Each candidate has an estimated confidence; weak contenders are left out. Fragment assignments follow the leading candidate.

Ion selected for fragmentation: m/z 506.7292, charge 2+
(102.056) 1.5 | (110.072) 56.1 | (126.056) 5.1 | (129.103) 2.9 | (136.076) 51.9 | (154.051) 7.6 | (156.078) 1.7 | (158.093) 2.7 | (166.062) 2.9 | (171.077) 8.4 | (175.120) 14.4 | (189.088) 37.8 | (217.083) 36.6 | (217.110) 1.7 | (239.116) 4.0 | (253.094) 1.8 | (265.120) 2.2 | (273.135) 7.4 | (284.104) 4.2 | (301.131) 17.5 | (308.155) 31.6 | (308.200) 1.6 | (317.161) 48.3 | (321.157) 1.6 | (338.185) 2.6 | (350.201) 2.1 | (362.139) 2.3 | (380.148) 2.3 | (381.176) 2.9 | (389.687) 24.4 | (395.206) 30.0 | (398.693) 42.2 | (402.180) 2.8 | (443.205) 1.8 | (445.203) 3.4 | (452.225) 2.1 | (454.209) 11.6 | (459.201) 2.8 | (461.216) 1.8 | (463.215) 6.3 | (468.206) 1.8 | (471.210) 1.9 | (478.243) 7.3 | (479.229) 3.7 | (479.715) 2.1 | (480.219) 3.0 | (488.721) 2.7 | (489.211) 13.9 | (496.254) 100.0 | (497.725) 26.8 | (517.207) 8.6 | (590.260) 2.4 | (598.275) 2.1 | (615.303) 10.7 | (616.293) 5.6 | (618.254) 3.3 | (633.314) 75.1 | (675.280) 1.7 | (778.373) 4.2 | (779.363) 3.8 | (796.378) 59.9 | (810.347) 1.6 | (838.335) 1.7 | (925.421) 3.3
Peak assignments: 102.06 is immonium E, 110.07 is immonium H, 136.08 is immonium Y, 158.09 is y1-NH3+, 175.12 is y1+, 189.09 is a2+, 217.08 is b2+, 239.12 is int(HT), 273.14 is int(YH-CO), 301.13 is int(YH), 308.16 is y5-H2O++, 317.16 is y5++, 321.16 is y2-NH3+, 338.19 is y2+, 362.14 is b3-H2O+, 380.15 is b3+, 389.69 is y6-H2O++, 395.21 is y3+, 398.69 is y6++, 402.18 is int(YHT), 454.21 is y7-H2O++, 459.20 is int(YHTG), 463.22 is y7++, 478.24 is y4-H2O+, 479.23 is y4-NH3+, 489.21 is a4+, 496.25 is y4+, 497.73 is p-H2O++, 517.21 is b4+, 590.26 is a5+, 615.30 is y5-H2O+, 616.29 is y5-NH3+, 618.25 is b5+, 633.31 is y5+, 675.28 is b6+, 778.37 is y6-H2O+, 796.38 is y6+, 810.35 is a7+, 838.34 is b7+, 925.42 is y7+
Candidate: SEYHTGYR
Estimated confidence: firm, 99%
Other candidates: none in contention
Modifications: none
Elemental formula: C44H61N13O15
Precursor error: +2.8 ppm
Cleavages seen: 7 of 7
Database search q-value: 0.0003
Precursor neutral mass: 1011.444 Da
Peptide ends: one end was not made by the enzyme

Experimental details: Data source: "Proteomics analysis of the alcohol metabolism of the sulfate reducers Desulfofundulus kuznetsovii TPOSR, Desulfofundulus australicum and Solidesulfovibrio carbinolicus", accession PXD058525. Sample conditions: material: cells; genotype: wild type; treatment: electron donor: ethanol; dose: 20 mM; medium: sulfate basal medium with cobalt and vitamin B12; time: mid-exponential phase. Proteins were subjected to digestion with trypsin. MS instrument: Orbitrap Exploris 480 | fragmentation: HCD.